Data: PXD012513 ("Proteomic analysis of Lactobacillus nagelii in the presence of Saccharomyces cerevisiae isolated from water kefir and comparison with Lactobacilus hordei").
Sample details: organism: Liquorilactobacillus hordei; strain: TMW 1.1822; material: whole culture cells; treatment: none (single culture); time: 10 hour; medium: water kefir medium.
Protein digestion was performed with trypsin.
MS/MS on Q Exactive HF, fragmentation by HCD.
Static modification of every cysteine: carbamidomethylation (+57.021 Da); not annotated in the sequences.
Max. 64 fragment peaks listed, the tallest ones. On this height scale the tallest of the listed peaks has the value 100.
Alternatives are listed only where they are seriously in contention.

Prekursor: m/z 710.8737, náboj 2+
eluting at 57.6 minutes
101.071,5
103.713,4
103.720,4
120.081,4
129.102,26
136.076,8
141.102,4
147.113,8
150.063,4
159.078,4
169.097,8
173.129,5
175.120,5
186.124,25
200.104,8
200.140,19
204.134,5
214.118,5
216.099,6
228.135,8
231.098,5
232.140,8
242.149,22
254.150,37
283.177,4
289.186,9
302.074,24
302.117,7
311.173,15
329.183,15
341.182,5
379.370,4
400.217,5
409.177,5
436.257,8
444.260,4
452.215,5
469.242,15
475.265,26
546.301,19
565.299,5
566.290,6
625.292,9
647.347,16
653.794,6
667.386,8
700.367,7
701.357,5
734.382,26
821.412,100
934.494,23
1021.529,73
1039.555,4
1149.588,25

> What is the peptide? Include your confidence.
ASIQSISSTAGSVGR - very strong

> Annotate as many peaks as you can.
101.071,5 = imm Q
103.713,4 = ?
103.720,4 = ?
120.081,4 = ?
129.102,26 = ?
136.076,8 = ?
141.102,4 = ?
147.113,8 = ?
150.063,4 = ?
159.078,4 = b2
169.097,8 = ?
173.129,5 = ?
175.120,5 = y1
186.124,25 = ?
200.104,8 = ?
200.140,19 = ?
204.134,5 = ?
214.118,5 = ?
216.099,6 = internal-QS
228.135,8 = ?
231.098,5 = ?
232.140,8 = y2
242.149,22 = internal-IQ
254.150,37 = b3-H2O
283.177,4 = ?
289.186,9 = ?
302.074,24 = ?
302.117,7 = ?
311.173,15 = internal-SIQ-H2O
329.183,15 = internal-SIQ
341.182,5 = ?
379.370,4 = ?
400.217,5 = b4
409.177,5 = ?
436.257,8 = ?
444.260,4 = ?
452.215,5 = ?
469.242,15 = b5-H2O
475.265,26 = y5
546.301,19 = y6
565.299,5 = ?
566.290,6 = y12-H2O++
625.292,9 = ?
647.347,16 = y7
653.794,6 = ?
667.386,8 = ?
700.367,7 = ?
701.357,5 = ?
734.382,26 = y8
821.412,100 = y9
934.494,23 = y10
1021.529,73 = y11
1039.555,4 = ?
1149.588,25 = y12

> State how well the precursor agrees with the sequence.
Theoretical m/z = 710.8732, thus error = +0.8 ppm.

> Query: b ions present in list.
b2 and b4.